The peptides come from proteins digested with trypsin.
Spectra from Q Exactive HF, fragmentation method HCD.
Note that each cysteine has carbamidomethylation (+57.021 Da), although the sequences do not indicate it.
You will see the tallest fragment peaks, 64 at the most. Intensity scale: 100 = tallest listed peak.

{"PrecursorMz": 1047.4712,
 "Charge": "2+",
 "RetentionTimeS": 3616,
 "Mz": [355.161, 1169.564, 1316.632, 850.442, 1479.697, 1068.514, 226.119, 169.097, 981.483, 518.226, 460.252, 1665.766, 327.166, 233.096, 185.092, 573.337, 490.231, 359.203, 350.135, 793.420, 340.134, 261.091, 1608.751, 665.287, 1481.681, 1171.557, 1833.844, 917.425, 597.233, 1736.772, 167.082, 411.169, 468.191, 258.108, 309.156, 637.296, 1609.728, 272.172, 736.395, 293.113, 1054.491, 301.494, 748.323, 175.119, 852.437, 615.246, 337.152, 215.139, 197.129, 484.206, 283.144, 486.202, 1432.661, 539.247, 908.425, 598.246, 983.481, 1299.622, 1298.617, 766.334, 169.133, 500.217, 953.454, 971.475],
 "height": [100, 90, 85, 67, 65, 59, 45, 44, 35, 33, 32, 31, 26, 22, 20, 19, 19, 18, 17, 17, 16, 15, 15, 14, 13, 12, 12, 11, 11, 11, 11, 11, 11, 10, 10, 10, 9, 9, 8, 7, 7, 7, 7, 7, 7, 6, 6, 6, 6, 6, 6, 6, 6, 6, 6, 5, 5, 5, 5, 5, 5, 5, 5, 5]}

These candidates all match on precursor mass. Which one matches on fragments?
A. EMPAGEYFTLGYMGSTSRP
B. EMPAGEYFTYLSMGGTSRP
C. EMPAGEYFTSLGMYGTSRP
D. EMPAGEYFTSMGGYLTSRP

Best fit: D
Matched b and y ions stand at 15 for A, 15 for B, 16 for C and 19 for D.

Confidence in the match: 99%
Peak identities: y2 (272.172), y3 (359.203), y4 (460.252), y5 (573.337), y6 (736.395), y7 (793.420), y8 (850.442), y9 (981.483), y10 (1068.514), y11 (1169.564), y12 (1316.632), y13 (1479.697), y14 (1608.751), y15 (1665.766), y17 (1833.844), y17(2+) (917.425), b2 (261.091), b5 (486.202), b6 (615.246), y12-H2O (1298.617), y17-H2O(2+) (908.425), b3-H2O (340.134), b4-H2O (411.169), b5-H2O (468.191), b6-H2O (597.233), a2 (233.096), internal-PA (169.097), internal-LT-H2O (197.129), internal-LT (215.139), internal-PAG (226.119), internal-AGE (258.108), internal-EY (293.113), internal-GEY (350.135), internal-PAGE (355.161), internal-PAGEY (518.226), y12-H2O M+1 (1299.622)